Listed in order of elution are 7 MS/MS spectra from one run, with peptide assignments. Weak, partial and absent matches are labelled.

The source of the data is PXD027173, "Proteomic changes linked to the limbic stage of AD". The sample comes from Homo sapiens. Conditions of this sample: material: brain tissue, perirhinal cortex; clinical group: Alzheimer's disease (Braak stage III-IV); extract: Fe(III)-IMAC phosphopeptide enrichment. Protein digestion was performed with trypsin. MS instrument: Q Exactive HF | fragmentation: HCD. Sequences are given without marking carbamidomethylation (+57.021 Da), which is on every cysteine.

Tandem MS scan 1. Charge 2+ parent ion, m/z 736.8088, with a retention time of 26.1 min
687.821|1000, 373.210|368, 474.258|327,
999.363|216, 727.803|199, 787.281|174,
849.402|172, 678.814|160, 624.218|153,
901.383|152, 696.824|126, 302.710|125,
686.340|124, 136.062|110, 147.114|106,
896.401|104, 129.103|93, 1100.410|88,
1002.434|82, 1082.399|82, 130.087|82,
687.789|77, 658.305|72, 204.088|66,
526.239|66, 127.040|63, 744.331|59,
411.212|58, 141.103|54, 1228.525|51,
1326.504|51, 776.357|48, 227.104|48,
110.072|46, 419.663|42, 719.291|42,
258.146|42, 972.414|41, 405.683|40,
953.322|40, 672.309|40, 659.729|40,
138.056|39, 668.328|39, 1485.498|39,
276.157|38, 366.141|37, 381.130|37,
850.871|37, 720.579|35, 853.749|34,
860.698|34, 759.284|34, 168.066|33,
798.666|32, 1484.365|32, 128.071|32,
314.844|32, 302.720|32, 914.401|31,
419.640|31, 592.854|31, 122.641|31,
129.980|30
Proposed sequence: GRS[Phospho]QDYPDTPEK (prob. 99%)
Monoisotopic mass: 1471.5981 Da | Protein: Regulating synaptic membrane exocytosis protein 1 (RIMS1, Q86UR5)
Marked peaks: 129.103 -> y1-H2O; 130.087 -> y1-NH3; 147.114 -> y1; 227.104 -> int. PE; 258.146 -> y2-H2O; 276.157 -> y2; 373.210 -> y3; 381.130 -> b3; 411.212 -> b4-H3PO4; 474.258 -> y4; 526.239 -> b5-H3PO4; 624.218 -> b5; 668.328 -> y6-H2O; 686.340 -> y6; 687.821 -> precursor-H3PO4++; 727.803 -> precursor-H2O++; 759.284 -> a6; 787.281 -> b6; 849.402 -> y7; 901.383 -> b8-H3PO4; 999.363 -> b8; 1002.434 -> b9-H3PO4; 1082.399 -> b9-H2O; 1100.410 -> b9; 1228.525 -> b11-H3PO4; 1326.504 -> b11

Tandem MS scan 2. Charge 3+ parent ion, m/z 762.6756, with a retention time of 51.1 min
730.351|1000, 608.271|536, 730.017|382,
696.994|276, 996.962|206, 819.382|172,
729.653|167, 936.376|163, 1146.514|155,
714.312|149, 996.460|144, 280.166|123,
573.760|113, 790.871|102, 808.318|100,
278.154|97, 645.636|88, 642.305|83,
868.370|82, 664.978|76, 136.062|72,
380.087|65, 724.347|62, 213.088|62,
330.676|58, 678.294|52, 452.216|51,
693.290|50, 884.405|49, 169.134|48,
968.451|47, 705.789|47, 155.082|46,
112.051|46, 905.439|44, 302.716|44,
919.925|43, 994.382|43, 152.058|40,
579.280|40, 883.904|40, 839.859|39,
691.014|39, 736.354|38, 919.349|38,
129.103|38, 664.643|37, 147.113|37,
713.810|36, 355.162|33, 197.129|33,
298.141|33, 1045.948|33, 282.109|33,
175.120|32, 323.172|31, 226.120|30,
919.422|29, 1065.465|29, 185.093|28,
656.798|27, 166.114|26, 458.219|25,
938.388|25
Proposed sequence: VPGPAEGPAEPAAEAS[Phospho]DEAERR (prob. 90%)
Monoisotopic mass: 2284.9961 Da | Protein: Transmembrane protein 132A (TMEM132A, Q24JP5)
Marked peaks: 166.114 -> y2++; 169.134 -> a2; 175.120 -> y1; 197.129 -> b2; 226.120 -> int. GPA; 298.141 -> int. PAE; 323.172 -> int. PGPA; 330.676 -> y5++; 355.162 -> int. GPAE; 452.216 -> int. PGPAE; 458.219 -> y8-H3PO4++; 642.305 -> y12-H3PO4++; 678.294 -> y19+++; 729.653 -> y21+++; 730.017 -> precursor-H3PO4+++; 790.871 -> y15-H3PO4++; 819.382 -> y16-H3PO4++; 839.859 -> y15++; 868.370 -> y16++; 883.904 -> y17-H3PO4++; 884.405 -> y17-H3PO4++ 13C; 905.439 -> b10; 919.422 -> y18-H3PO4++; 919.925 -> y18-H3PO4++ 13C; 996.460 -> y20-H3PO4++; 996.962 -> y20-H3PO4++ 13C

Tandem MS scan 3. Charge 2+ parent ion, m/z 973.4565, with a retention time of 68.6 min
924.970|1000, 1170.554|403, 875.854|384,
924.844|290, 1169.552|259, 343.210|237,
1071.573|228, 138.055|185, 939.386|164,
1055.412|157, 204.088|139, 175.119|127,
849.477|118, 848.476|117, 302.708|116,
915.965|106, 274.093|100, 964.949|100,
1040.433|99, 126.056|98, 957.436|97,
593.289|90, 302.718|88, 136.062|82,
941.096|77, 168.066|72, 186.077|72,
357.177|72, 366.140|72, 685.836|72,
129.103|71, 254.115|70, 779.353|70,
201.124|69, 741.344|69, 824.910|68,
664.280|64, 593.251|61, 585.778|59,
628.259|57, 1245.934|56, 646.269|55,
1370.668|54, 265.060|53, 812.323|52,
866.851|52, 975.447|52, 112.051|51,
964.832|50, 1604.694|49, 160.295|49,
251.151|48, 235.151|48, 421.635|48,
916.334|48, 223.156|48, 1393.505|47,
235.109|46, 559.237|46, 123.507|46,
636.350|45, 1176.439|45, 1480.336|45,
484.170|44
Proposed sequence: SLSSSDSLPGS[Phospho]PTHGLPAR (prob. 85%)
Monoisotopic mass: 1944.8942 Da | Protein: Microtubule-associated serine/threonine-protein kinase 1 (MAST1, Q9Y2H9)
Marked peaks: 175.119 -> y1; 201.124 -> b2; 343.210 -> y3; 357.177 -> b4-H2O; 559.237 -> b6-H2O; 636.350 -> y13-H3PO4++; 646.269 -> b7-H2O; 664.280 -> b7; 848.476 -> y8; 849.477 -> y8 13C; 964.949 -> precursor-NH3++; 1071.573 -> y11-H3PO4; 1169.552 -> y11

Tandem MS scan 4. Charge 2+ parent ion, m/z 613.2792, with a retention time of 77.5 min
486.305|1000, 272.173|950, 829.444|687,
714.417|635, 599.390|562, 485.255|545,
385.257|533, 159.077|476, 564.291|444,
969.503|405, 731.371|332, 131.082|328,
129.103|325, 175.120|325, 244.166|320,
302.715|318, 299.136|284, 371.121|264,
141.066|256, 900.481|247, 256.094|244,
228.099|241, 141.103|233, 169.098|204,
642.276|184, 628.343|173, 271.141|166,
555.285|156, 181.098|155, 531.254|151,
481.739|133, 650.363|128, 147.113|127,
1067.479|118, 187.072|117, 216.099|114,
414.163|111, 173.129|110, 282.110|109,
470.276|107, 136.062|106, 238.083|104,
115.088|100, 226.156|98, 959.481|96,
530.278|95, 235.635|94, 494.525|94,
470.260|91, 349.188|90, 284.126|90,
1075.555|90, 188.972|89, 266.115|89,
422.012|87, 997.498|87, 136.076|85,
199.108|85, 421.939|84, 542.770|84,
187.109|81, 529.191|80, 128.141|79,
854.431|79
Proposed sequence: S[Phospho]VDISLGDSPR (prob. 99%)
Monoisotopic mass: 1224.5387 Da | Protein: Pleckstrin homology domain-containing family A member 7 (PLEKHA7, Q6IQ23)
Marked peaks: 169.098 -> b2-H3PO4; 175.120 -> y1; 272.173 -> y2; 284.126 -> b3-H3PO4; 531.254 -> y5; 564.291 -> precursor-H3PO4++; 731.371 -> y7; 959.481 -> y9

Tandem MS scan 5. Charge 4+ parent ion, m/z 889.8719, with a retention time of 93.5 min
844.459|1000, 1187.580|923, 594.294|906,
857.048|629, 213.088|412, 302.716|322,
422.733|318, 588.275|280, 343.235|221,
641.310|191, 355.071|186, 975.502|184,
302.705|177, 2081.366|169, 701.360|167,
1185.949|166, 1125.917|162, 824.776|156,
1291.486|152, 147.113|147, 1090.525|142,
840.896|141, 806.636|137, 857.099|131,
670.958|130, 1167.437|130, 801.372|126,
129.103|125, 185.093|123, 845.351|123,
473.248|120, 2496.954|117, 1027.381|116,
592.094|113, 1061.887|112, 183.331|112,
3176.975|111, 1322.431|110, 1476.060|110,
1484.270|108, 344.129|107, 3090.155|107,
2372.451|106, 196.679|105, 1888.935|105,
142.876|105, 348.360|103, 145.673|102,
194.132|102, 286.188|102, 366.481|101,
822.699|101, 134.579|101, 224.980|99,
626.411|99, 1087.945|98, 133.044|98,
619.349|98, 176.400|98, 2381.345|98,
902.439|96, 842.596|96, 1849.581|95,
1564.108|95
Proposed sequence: GAPSQDDESGGIEDS[Phospho]PDRGACSTPDMPQFEPVK (prob. 35%) / GAPS[Phospho]QDDESGGIEDSPDRGACSTPDMPQFEPVK (prob. 10%) / GAPSQDDES[Phospho]GGIEDSPDRGACSTPDMPQFEPVK (prob. 10%)
Marked peaks for the first candidate: 129.103 -> y1-H2O; 133.044 -> immonium C(cam); 147.113 -> y1; 343.235 -> y3; 344.129 -> int. PDM; 422.733 -> y7++; 594.294 -> y10++; 619.349 -> y5; 844.459 -> y7; 975.502 -> y8; 1090.525 -> y9; 1125.917 -> b22-H2O++; 1187.580 -> y10; 1291.486 -> b25++

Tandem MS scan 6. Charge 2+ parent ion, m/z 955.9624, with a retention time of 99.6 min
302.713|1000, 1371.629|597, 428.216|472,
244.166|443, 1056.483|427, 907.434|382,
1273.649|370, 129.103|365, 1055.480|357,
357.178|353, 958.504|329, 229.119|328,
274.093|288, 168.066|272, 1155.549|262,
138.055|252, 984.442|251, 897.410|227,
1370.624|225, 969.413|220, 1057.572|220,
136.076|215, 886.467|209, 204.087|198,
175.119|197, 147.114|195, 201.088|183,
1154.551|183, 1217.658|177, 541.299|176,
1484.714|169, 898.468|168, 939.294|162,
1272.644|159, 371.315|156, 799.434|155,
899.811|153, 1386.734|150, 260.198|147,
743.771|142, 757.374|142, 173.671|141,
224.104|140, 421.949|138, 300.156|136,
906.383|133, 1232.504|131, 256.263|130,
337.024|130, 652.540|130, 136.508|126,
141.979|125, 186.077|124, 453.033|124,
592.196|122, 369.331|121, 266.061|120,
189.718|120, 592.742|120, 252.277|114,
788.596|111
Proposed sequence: VEQALSEVASSLQS[Phospho]SAPK (prob. 55%) / VEQALSEVASSLQSS[Phospho]APK (prob. 40%)
Protein: Tetratricopeptide repeat protein 7B (TTC7B, Q86TV6)
Marked peaks for the first candidate: 129.103 -> y1-H2O; 147.114 -> y1; 229.119 -> b2; 244.166 -> y2; 300.156 -> int. EVA; 357.178 -> b3; 428.216 -> b4; 541.299 -> b5; 757.374 -> b7; 799.434 -> y8-H3PO4; 886.467 -> y9-H3PO4; 897.410 -> y8; 984.442 -> y9; 1055.480 -> y10; 1056.483 -> y10 13C; 1154.551 -> y11; 1272.644 -> y13-H3PO4; 1370.624 -> y13

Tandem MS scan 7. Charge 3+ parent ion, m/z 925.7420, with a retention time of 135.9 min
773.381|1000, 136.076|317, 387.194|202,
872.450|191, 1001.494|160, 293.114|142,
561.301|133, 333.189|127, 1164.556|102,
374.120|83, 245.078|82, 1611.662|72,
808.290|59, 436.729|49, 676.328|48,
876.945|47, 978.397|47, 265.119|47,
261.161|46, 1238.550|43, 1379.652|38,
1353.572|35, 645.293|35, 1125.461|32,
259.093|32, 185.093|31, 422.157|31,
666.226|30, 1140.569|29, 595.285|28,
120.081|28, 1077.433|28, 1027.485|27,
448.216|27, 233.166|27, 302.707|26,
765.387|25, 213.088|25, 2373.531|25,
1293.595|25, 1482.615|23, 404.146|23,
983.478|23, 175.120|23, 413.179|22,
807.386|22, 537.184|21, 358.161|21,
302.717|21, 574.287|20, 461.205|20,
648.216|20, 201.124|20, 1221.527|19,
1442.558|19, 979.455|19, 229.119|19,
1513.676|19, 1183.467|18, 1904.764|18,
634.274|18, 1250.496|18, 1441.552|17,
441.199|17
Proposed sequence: GLPSNNS[Phospho]LDFLDEEYEVPDLDGTR (prob. 70%) / GLPS[Phospho]NNSLDFLDEEYEVPDLDGTR (prob. 30%)
Protein: cGMP-dependent 3',5'-cyclic phosphodiesterase (PDE2A, O00408)
Marked peaks for the first candidate: 120.081 -> immonium F; 136.076 -> immonium Y; 175.120 -> y1; 185.093 -> int. PS; 201.124 -> int. LD-CO; 213.088 -> int. PD; 229.119 -> int. LD; 233.166 -> int. FL-CO; 245.078 -> int. DE; 259.093 -> int. EE; 261.161 -> int. FL; 265.119 -> int. EY-CO; 293.114 -> int. EY; 333.189 -> y3; 358.161 -> int. LDE; 374.120 -> int. DEE; 387.194 -> y7++; 404.146 -> int. EEY-H2O; 413.179 -> int. PSNN; 422.157 -> int. EEY; 436.729 -> y8++; 441.199 -> int. EVPD; 448.216 -> y4; 537.184 -> int. DEEY; 561.301 -> y5; 676.328 -> y6; 765.387 -> b8-H3PO4; 773.381 -> y7; 872.450 -> y8; 978.397 -> b9; 983.478 -> y9-H2O; 1001.494 -> y9; 1027.485 -> b10-H3PO4; 1125.461 -> b10; 1140.569 -> b11-H3PO4; 1164.556 -> y10; 1221.527 -> b11-NH3; 1238.550 -> b11; 1293.595 -> y11; 1353.572 -> b12; 1482.615 -> b13; 1513.676 -> b14-H3PO4; 1611.662 -> b14